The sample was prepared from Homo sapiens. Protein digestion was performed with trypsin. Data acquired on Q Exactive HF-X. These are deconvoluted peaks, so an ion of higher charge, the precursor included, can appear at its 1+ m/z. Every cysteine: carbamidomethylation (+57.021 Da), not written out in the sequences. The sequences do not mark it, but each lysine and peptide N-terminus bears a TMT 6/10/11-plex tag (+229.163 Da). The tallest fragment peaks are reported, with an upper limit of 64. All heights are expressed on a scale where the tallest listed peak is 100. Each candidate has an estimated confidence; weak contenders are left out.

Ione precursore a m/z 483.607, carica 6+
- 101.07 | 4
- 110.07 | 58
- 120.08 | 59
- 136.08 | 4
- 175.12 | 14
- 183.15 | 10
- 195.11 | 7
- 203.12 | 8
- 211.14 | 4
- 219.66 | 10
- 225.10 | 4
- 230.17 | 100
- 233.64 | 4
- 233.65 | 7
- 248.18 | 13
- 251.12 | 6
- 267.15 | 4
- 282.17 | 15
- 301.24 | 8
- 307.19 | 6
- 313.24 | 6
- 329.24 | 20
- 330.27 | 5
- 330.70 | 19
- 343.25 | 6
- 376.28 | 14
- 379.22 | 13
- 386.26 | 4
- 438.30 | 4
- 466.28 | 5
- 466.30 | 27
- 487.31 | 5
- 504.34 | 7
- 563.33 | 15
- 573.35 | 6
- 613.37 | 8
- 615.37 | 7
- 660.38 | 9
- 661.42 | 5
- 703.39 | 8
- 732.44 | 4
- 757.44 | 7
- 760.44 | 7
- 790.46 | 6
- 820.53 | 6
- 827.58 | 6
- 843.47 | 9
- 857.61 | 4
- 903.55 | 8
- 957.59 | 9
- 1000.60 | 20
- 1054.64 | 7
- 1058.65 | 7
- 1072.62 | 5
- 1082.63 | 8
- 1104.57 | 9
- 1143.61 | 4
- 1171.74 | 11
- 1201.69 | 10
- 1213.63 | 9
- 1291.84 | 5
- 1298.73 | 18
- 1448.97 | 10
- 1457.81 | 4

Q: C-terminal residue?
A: The residue is arginine (R).

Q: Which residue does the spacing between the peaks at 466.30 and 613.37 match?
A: The step is 147.07; phenylalanine (F) has residue mass 147.07 and matches it.

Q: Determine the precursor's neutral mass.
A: Multiplying (m/z − 1.00728) by 6 gives a neutral mass of 2895.598 Da.

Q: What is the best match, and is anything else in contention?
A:
1. VHFFTQDHKPSNPLEKER [99%]

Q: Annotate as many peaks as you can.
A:
230.17	cleaved tag
120.08	F immonium
110.07	H immonium
466.30	b2+
329.24	b1+
1000.60	y6+
1298.73	y9+
175.12	y1+
183.15	internal PL-CO
1104.57	b7+
843.47	b5-H2O+
301.24	a1+
613.37	b3+
903.55	y5+
760.44	b4+
233.65	b2++
790.46	y4+
307.19	b3++
661.42	y3+
487.31	internal EK
211.14	internal PL
438.30	a2+
101.07	Q immonium
732.44	a4+

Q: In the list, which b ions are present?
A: b1, b2, b3, b4 and b7.